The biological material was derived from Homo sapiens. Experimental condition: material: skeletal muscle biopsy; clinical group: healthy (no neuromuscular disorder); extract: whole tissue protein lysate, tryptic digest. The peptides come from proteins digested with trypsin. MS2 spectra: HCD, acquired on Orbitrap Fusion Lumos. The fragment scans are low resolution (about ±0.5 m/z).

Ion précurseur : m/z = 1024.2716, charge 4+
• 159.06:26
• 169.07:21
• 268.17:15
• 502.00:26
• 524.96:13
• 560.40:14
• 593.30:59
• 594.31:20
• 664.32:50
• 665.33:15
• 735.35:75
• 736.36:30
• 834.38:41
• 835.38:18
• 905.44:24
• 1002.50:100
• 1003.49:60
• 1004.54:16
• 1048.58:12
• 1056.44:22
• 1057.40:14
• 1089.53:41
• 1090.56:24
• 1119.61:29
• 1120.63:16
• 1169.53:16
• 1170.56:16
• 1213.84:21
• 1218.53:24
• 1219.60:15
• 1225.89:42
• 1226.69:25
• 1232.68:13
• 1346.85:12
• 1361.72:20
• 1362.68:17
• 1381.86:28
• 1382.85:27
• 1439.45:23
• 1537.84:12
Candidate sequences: {"LPEEWSQWLGGSSWPGYVRPLPPAAIESPAVAAPAYSR as its M+1 isotope": "35%"}
Measured neutral mass: 4093.057 Da (M+1 peak)
Labelled peaks: Imm-W = 159.06, y10²⁺ = 502.00, y5 = 593.30, y5+i = 594.31, y6 = 664.32, y6+i = 665.33, y7 = 735.35, y7+i = 736.36, y8 = 834.38, y8+i = 835.38, y9 = 905.44, y10 = 1002.50, y10+i = 1003.49, b8 = 1056.44, b8+i = 1057.40, y11 = 1089.53, y11+i = 1090.56, b9 = 1169.53, b21²⁺ = 1213.84, y12 = 1218.53, y12+i = 1219.60, y24²⁺ = 1225.89, b25²⁺ = 1381.86